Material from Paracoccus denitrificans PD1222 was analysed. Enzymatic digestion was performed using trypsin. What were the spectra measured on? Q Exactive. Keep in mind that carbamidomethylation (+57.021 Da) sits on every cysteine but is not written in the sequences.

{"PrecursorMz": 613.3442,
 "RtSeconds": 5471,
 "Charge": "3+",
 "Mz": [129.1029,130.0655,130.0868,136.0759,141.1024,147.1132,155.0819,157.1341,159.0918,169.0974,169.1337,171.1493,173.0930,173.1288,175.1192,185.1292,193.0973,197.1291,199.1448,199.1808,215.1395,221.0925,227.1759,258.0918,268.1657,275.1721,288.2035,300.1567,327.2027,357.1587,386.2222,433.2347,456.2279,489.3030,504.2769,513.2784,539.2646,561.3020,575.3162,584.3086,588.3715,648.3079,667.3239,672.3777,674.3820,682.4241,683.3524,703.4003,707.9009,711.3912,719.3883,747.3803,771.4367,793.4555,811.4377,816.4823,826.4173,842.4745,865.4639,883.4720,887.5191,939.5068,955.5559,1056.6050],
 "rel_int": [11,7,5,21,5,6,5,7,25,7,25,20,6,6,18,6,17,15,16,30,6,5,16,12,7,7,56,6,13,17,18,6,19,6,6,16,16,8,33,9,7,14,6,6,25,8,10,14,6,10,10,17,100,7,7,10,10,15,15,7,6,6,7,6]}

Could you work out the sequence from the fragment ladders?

The precursor is at m/z 613.3442, its charge is 3+, and its neutral mass is 1837.011 Da.

From a start of water plus a proton (19.018), the y ions read from the C-terminal end:
y1 175.1192: +156.1014 = R
y2 288.2035: +113.0843 = L/I
y4 504.2769: +216.0734 = a gap that may be D + T, or E + S (this step gives no order)
y5 575.3162: +71.0393 = A
y6 674.3820: +99.0658 = V
y7 771.4367: +97.0547 = P
y8 842.4745: +71.0378 = A
y9 955.5559: +113.0814 = L/I
y10 1056.6050: +101.0491 = T
What remains between the final y ion and the whole peptide (MH+)? 781.41 = a gap of unknown composition

b ladder from the N-terminus, baseline proton = 1.007:
b2 199.1448: +198.1375 = a mass that would fit V + V
b3 327.2027: +128.0579 = Q
b? 683.3524: +356.1497 = a gap of unknown composition
b? 883.4720: +200.1196 = a gap that may be L/I + S, or T + V (this step gives no order)

From b 683.3524, y 1056.6050 and the neutral mass: 99.07 = V

These steps get as far as {198.1375}Q{356.1497}VTLAPVA{216.0734}LR, leaving the gaps open. Read L as L or I.

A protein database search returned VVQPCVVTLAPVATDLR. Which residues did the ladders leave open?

Gap 198.1375 -> VV (198.137)
Gap 356.1497 -> PC[Carbamidomethyl]V (356.152)
Gap 216.0734 -> TD (216.075)
Its calculated mass is 1837.013 Da, and the precursor gives 1837.011.

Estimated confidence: 99%
Peak labels: 141.10 internal AP-CO, 155.08 internal AT-H2O, 157.13 internal LA-CO, 169.10 internal AP, 169.13 internal PV-CO, 171.15 a2, 173.09 internal AT, 175.12 y1, 185.13 internal LA, 197.13 internal PV, 199.14 b2, 215.14 internal TL, 258.09 internal PC, 268.17 internal APV, 288.20 y2, 327.20 b3, 357.16 internal PCV, 386.22 y7 2+, 456.23 internal PCVV, 504.28 y4, 575.32 y5, 674.38 y6, 683.35 b6, 771.44 y7, 811.44 y15-H2O 2+, 842.47 y8, 865.46 b8-H2O, 883.47 b8, 955.56 y9, 1056.61 y10
Probable second peptide in the scan: REFSGAVWAEYSMLDGQLTHR (4+, m/z 614.05): 648.31 b6, 711.39 y6, 747.38 b7, 826.42 y7, 939.51 y8